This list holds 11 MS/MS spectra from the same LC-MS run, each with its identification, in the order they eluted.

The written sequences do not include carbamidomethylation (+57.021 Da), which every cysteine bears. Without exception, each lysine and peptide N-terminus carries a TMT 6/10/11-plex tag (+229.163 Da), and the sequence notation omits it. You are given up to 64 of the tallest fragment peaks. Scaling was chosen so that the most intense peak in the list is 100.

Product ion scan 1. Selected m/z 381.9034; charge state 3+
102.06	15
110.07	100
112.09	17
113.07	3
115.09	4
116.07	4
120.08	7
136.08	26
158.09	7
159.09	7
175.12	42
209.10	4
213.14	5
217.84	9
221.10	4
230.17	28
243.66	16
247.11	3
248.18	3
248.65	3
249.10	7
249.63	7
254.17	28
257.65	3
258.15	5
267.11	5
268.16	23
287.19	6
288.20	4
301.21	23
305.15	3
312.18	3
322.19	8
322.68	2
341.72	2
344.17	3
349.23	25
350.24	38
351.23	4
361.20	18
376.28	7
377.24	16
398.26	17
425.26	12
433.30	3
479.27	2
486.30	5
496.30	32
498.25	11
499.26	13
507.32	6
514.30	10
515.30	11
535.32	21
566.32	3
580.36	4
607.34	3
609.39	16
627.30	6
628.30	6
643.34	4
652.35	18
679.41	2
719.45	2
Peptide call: APHLAHLR 0.99
PTMs: only the fixed ones
Bonds covered: 7 of 7
Peak identities: 110.07 is Imm-H | 175.12 is y1 | 496.30 is y4 | 230.17 is cleaved tag | 301.21 is b1 | 268.16 is b3^2+ | 535.32 is b3 | 112.09 is Imm-R-NH3 | 398.26 is b2 | 609.39 is y5 | 425.26 is y3 | 322.19 is HLA internal | 158.09 is y1-NH3 | 507.32 is a3 | 213.14 is y3^2+ | 209.10 is AH internal | 288.20 is y2 | 248.65 is y4^2+ | 479.27 is y4-NH3 | 719.45 is b5

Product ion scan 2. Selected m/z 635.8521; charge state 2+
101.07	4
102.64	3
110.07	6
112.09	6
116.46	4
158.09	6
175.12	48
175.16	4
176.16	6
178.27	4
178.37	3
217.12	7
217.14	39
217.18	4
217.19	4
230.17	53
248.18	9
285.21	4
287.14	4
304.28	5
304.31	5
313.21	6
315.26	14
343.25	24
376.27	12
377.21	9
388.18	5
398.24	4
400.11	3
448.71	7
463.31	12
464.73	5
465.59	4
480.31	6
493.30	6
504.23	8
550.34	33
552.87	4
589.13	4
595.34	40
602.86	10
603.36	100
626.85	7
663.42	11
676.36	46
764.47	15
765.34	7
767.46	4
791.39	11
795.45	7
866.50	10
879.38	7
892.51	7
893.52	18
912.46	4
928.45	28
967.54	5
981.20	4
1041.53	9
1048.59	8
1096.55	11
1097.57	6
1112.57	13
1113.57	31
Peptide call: LHDSLATER 0.99
PTMs: only the fixed ones
Bonds covered: 7 of 8
Species: Rattus norvegicus
Peak identities: 230.17 is cleaved tag | 175.12 is y1 | 676.36 is y6 | 595.34 is b3 | 928.45 is y8 | 343.25 is b1 | 315.26 is a1 | 791.39 is y7 | 866.50 is b6 | 626.85 is precursor-H2O^2+ | 795.45 is b5 | 110.07 is Imm-H | 480.31 is b2 | 112.09 is Imm-R-NH3 | 158.09 is y1-NH3 | 388.18 is y3-NH3 | 464.73 is y8^2+ | 967.54 is b7 | 398.24 is b5^2+ | 287.14 is y2-NH3

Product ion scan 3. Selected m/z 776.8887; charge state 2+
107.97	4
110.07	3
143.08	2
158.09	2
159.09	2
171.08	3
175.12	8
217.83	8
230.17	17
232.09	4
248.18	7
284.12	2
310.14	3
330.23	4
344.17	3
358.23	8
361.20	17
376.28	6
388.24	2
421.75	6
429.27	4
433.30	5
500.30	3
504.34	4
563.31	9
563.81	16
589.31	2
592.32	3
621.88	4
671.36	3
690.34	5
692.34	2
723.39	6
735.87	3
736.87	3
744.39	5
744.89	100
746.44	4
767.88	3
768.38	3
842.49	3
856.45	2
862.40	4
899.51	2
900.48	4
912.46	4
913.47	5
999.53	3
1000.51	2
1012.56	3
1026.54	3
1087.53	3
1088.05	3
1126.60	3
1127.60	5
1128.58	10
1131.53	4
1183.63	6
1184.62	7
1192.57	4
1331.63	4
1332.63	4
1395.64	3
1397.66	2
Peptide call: QAATM(+15.99)SEVEWR 0.99
PTMs: oxidation on M5
Bonds covered: 6 of 10
Species: Rattus norvegicus
Peak identities: 744.89 is precursor-CH4SO^2+ | 230.17 is cleaved tag | 361.20 is y2 | 175.12 is y1 | 358.23 is b1 | 429.27 is b2 | 330.23 is a1 | 1192.57 is b9 | 768.38 is precursor-H2O^2+ isotope | 767.88 is precursor-H2O^2+ | 999.53 is b8-CH4SO | 500.30 is b3 | 344.17 is y2-NH3 | 159.09 is Imm-W | 158.09 is y1-NH3 | 589.31 is y4

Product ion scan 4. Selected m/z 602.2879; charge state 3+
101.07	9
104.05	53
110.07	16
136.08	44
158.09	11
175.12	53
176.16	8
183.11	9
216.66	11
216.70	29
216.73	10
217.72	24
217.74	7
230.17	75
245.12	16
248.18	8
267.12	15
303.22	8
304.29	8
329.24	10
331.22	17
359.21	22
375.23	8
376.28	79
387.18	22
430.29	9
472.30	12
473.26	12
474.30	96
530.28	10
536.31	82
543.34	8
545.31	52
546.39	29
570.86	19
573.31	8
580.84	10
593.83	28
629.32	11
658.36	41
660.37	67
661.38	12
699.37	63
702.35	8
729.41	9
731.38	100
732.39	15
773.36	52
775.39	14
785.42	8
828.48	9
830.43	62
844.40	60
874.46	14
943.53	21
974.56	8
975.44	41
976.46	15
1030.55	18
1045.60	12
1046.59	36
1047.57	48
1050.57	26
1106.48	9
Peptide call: NEGQDAMMYCK 0.98
PTMs: only the fixed ones
Bonds covered: 8 of 10
Species: Rattus norvegicus
Peak identities: 536.31 is y2 | 376.28 is y1 | 230.17 is cleaved tag | 699.37 is y3 | 844.40 is b6 | 104.05 is Imm-M | 773.36 is b5 | 136.08 is Imm-Y | 975.44 is b7 | 473.26 is b2 | 530.28 is b3 | 1106.48 is b8 | 101.07 is Imm-Q

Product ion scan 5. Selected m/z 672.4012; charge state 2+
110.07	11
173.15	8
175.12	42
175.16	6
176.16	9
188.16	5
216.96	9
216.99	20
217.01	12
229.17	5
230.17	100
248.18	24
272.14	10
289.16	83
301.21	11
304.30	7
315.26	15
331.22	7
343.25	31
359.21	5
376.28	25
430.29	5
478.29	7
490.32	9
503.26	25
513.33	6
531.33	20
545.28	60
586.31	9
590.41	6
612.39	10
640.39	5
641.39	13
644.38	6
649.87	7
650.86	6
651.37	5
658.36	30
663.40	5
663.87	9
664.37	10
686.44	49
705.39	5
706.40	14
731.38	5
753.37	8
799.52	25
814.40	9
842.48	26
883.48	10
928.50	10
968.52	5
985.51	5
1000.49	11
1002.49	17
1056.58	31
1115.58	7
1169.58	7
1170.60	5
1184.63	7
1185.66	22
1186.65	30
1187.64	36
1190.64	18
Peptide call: AEDIPVNK 0.99
PTMs: only the fixed ones
Bonds covered: 5 of 7
Species: Rattus norvegicus
Peak identities: 230.17 is cleaved tag | 545.28 is b3 | 686.44 is y4 | 658.36 is b4 | 376.28 is y1 | 799.52 is y5 | 301.21 is b1 | 490.32 is y2 | 968.52 is b7

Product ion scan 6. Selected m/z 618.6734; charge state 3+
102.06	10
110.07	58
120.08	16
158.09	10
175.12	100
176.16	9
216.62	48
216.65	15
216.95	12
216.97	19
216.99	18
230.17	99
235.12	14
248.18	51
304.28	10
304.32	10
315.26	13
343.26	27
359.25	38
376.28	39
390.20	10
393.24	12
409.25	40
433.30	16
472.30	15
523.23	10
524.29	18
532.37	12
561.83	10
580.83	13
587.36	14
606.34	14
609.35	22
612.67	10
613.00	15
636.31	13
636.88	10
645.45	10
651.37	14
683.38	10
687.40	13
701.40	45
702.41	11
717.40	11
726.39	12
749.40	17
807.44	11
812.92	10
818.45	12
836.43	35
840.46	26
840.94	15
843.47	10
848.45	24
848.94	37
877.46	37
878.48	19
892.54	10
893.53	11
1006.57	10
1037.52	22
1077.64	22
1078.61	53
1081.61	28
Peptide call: DKDTEIGFSLDR 0.99
PTMs: only the fixed ones
Bonds covered: 6 of 11
Species: Rattus norvegicus
Peak identities: 175.12 is y1 | 230.17 is cleaved tag | 409.25 is b3^2+ | 840.46 is b11^2+ | 1037.52 is y9 | 609.35 is b7^2+ | 524.29 is b5^2+ | 120.08 is Imm-F | 613.00 is precursor-NH3^3+ | 580.83 is b6^2+ | 726.39 is b9^2+ | 717.40 is b9-H2O^2+ | 807.44 is y7 | 158.09 is y1-NH3 | 612.67 is precursor-H2O^3+ | 102.06 is Imm-E

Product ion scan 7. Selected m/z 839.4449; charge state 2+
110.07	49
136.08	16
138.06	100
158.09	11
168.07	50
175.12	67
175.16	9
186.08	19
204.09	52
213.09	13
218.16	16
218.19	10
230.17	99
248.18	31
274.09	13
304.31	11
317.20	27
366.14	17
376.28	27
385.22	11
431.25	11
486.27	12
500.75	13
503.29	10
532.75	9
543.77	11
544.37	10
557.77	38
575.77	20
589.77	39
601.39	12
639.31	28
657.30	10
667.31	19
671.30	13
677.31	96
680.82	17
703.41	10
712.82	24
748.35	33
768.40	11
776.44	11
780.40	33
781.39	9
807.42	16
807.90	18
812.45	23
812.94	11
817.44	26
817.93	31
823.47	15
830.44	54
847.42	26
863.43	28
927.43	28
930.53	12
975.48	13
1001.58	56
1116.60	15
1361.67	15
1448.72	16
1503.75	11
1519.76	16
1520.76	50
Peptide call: SGGMDAVQTVTGGLR 0.99
PTMs: only the fixed ones
Bonds covered: 9 of 14
Species: Rattus norvegicus
Peak identities: 230.17 is cleaved tag | 677.31 is b5 | 175.12 is y1 | 1001.58 is y10 | 830.44 is precursor-H2O^2+ | 748.35 is b6 | 317.20 is b1 | 847.42 is b7 | 1116.60 is y11 | 1361.67 is y14 | 975.48 is b8 | 486.27 is y5-NH3 | 930.53 is y9 | 1503.75 is b14 | 385.22 is y4-NH3 | 158.09 is y1-NH3 | 431.25 is b3 | 503.29 is y5 | 703.41 is y7

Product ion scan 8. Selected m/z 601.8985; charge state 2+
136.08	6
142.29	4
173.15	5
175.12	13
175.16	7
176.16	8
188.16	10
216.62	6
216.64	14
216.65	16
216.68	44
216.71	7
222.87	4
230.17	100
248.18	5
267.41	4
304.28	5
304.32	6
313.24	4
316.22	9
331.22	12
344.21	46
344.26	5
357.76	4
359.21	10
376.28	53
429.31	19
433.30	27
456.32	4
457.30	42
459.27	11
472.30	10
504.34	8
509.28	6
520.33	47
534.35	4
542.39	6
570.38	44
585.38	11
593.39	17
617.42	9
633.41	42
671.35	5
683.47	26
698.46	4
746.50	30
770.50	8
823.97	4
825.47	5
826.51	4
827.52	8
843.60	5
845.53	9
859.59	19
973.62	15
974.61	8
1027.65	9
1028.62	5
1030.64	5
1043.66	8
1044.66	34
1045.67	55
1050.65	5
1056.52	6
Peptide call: NLLLSGK 0.90; or NLILSGK 0.05
PTMs: only the fixed ones
Bonds covered: 6 of 6
Peak identities (top candidate): 230.17 is cleaved tag | 376.28 is y1 | 520.33 is y3 | 344.21 is b1 | 570.38 is b3 | 633.41 is y4 | 457.30 is b2 | 746.50 is y5 | 433.30 is y2 | 683.47 is b4 | 859.59 is y6 | 429.31 is a2 | 316.22 is a1 | 827.52 is b6 | 770.50 is b5 | 542.39 is a3

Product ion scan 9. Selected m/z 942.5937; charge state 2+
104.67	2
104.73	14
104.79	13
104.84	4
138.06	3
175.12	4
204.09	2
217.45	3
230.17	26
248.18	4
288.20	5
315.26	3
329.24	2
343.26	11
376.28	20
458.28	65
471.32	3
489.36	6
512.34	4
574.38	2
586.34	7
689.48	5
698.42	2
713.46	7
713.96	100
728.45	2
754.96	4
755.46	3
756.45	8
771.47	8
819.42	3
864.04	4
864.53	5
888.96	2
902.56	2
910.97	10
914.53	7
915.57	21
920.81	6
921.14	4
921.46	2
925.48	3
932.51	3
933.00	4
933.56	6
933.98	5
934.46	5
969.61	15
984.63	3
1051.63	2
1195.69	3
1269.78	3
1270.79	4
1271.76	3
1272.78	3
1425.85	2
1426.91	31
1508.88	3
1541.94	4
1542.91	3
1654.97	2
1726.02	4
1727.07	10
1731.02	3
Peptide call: LDPGKPESILK 0.99
PTMs: only the fixed ones
Bonds covered: 6 of 10
Species: Rattus norvegicus
Peak identities: 713.96 is y9^2+ | 458.28 is b2 | 1426.91 is y9 | 230.17 is cleaved tag | 915.57 is y6 | 376.28 is y1 | 969.61 is b5 | 343.26 is b1 | 771.47 is y10^2+ | 489.36 is y2 | 689.48 is y4 | 512.34 is PGK internal | 1541.94 is y10 | 754.96 is b10^2+ | 315.26 is a1 | 698.42 is b9^2+

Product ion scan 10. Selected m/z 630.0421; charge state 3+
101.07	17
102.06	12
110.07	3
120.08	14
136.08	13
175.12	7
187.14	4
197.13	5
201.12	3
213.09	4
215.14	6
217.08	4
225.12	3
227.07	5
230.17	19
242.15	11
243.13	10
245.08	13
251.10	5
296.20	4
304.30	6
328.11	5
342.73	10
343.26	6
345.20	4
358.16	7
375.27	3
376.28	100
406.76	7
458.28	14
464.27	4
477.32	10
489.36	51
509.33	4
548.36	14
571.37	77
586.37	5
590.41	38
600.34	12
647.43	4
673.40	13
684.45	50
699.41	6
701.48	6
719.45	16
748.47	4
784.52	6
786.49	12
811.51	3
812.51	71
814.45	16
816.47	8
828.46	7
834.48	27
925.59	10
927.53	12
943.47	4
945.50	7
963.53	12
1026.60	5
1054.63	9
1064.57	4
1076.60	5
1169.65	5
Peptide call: DLLLQLEDETLK 0.99
PTMs: only the fixed ones
Bonds covered: 11 of 11
Species: Rattus norvegicus
Peak identities: 376.28 is y1 | 571.37 is b3 | 812.51 is b5 | 489.36 is y2 | 684.45 is b4 | 590.41 is y3 | 834.48 is y5 | 230.17 is cleaved tag | 101.07 is Imm-Q | 719.45 is y4 | 458.28 is b2 | 245.08 is ED internal | 102.06 is Imm-E | 963.53 is y6 | 242.15 is LQ internal | 925.59 is b6 | 243.13 is LE internal | 1054.63 is b7 | 816.47 is y5-H2O | 945.50 is y6-H2O | 358.16 is LED internal | 784.52 is a5 | 215.14 is TL internal | 227.07 is ED-H2O internal | 197.13 is TL-H2O internal | 1076.60 is y7 | 345.20 is b1 | 187.14 is TL-CO internal | 217.08 is ED-CO internal | 225.12 is LE-H2O internal

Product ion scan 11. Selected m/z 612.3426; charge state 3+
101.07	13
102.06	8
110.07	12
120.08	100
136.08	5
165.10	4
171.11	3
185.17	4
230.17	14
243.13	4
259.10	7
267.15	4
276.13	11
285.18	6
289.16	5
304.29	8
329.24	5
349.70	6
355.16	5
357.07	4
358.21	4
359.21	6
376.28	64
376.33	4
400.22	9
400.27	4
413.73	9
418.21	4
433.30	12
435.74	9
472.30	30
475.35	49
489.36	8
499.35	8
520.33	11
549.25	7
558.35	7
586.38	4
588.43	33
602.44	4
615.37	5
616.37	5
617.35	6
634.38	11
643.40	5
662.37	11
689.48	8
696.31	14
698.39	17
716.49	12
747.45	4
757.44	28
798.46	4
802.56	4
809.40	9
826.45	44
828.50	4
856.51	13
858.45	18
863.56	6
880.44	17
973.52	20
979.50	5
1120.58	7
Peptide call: GLVSGNVVALFMENR 0.99
PTMs: only the fixed ones
Bonds covered: 12 of 14
Species: Rattus norvegicus
Peak identities: 120.08 is Imm-F | 757.44 is b6 | 880.44 is y7 | 230.17 is cleaved tag | 696.31 is y5 | 856.51 is b7 | 809.40 is y6 | 102.06 is Imm-E | 499.35 is b3 | 549.25 is y4 | 643.40 is b5 | 979.50 is y8 | 289.16 is y2 | 400.27 is b2 | 586.38 is b4 | 418.21 is y3
Another precursor seems to contribute: VAGTGEGGLEELVEELNSGK, charge 4, m/z 612.34; its peaks: 376.28 is y1 | 433.30 is y2 | 520.33 is y3 | 558.35 is b4 | 615.37 is b5 | 634.38 is y4 | 747.45 is y5 | 858.45 is b8

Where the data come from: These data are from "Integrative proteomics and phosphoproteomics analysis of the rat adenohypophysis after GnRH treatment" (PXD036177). Biological source: Rattus norvegicus. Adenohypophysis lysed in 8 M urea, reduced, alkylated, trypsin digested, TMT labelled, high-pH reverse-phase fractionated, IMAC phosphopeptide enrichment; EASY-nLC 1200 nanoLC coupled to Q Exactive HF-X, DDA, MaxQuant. Conditions of this sample: material: adenohypophysis; multiplexed conditions: negative control and GnRH (gonadorelin) treated. The proteins underwent trypsin digestion. Fragmentation was done with HCD.